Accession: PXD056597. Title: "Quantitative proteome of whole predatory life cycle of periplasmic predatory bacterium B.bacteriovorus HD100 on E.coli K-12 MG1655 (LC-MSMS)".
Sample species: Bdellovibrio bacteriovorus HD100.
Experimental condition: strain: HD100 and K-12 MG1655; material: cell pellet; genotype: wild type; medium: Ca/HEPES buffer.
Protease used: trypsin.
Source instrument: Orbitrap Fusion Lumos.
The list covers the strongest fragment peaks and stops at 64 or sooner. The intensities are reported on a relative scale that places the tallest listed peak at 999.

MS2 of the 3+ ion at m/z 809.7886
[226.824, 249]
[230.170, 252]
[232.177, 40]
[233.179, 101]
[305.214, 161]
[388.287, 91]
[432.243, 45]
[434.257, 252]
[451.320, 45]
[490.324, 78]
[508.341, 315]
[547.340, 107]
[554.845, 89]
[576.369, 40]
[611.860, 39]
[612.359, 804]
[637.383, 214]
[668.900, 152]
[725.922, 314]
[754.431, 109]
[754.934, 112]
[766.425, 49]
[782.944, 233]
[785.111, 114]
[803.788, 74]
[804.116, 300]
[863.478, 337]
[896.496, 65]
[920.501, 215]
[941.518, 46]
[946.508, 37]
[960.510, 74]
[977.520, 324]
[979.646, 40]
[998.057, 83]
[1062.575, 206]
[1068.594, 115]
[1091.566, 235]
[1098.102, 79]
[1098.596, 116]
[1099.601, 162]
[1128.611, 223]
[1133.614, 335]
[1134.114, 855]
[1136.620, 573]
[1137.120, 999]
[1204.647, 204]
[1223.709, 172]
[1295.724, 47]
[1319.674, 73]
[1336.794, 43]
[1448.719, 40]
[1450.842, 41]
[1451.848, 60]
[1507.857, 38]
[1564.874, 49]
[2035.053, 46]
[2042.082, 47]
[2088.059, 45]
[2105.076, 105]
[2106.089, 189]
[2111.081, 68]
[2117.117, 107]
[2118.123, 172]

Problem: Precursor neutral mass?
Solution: 2426.344 Da. Working: subtract the proton mass 1.00728 from the m/z, then multiply by 3.

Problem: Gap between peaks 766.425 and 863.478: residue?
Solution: gap=97.053; residue=proline (P); residue mass=97.053

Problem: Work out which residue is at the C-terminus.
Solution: Glycine, G.

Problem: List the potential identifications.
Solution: [+304.2071]-ELK[+304.2071]EDINGGPEEK[+304.2071]G 99%

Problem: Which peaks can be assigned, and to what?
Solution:
y2: 508.341
y3: 637.383
y4: 766.425
y5: 863.478
y5^2: 432.243
y6: 920.501
y7: 977.520
y8: 1091.566
y9: 1204.647
y10: 1319.674
y11: 1448.719
b1: 434.257
b2: 547.340
b3: 979.646
b3^2: 490.324
b4^2: 554.845
b5: 1223.709
b5^2: 612.359
b6: 1336.794
b6^2: 668.900
b7: 1450.842
b7^2: 725.922
b8: 1507.857
b8^2: 754.431
b9: 1564.874
b9^2: 782.944
b12^2: 960.510
parent-H2O^3: 803.788
parent-NH3^3: 804.116
tag ion: 305.214
b8^2 iso1: 754.934
b7 iso1: 1451.848

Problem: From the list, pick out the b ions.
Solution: b1, b2, b3, b4, b5, b6, b7, b8, b9 and b12.

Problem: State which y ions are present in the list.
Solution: y2, y3, y4, y5, y6, y7, y8, y9, y10 and y11.

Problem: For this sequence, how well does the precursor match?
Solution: Using the theoretical m/z of 809.7898, one obtains an error of -1.4 ppm.

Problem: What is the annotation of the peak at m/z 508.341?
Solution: The identity of the m/z 508.341 peak is y2: the last 2 residues (KG), charge 1+.